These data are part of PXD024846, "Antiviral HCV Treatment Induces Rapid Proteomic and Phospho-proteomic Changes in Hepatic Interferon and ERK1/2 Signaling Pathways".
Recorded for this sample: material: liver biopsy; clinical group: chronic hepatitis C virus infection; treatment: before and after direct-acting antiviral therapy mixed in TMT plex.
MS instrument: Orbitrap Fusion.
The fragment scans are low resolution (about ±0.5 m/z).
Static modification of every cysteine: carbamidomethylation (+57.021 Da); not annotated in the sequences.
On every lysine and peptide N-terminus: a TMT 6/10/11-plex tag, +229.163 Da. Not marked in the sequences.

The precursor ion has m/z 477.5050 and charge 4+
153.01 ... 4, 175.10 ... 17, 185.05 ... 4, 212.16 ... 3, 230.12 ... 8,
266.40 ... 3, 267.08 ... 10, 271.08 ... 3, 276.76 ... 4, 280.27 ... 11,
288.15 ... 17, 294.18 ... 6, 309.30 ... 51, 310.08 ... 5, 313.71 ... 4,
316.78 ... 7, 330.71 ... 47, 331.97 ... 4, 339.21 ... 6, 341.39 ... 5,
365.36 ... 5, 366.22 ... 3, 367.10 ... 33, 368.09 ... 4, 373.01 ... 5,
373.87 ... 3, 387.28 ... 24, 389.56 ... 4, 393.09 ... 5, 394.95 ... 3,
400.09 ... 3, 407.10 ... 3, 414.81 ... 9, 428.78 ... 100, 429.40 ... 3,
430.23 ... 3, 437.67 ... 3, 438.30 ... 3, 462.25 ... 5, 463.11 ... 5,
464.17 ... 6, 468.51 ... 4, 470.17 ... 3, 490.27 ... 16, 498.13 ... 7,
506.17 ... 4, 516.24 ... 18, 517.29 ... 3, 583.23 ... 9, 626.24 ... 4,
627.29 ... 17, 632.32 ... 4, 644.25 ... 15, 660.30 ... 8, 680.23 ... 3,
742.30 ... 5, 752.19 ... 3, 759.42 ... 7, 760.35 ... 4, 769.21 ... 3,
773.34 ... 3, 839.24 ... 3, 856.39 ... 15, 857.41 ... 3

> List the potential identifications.
* HPPVLT[+79.9663]PPDQEVIR (prob. 0.99)

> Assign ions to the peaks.
175.10 (y(1)), 271.08 (y(2)-NH3), 288.15 (y(2)), 330.71 (b(4)(2+)), 339.21 (a(1)), 367.10 (b(1)), 368.09 (b(1)+i), 387.28 (y(3) or b(5)(2+)), 428.78 (y(7)(2+)), 464.17 (b(2)), 516.24 (y(4)), 517.29 (y(4)+i), 583.23 (b(9)-H3PO4(2+)), 627.29 (y(5)-NH3), 644.25 (y(5)), 660.30 (b(4)), 742.30 (y(6)-NH3), 759.42 (y(6)), 760.35 (y(6)+i), 773.34 (b(5)), 856.39 (y(7)), 857.41 (y(7)+i)

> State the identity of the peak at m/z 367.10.
m/z 367.10 is due to b(1), that is, the first residue (H), charge 1+.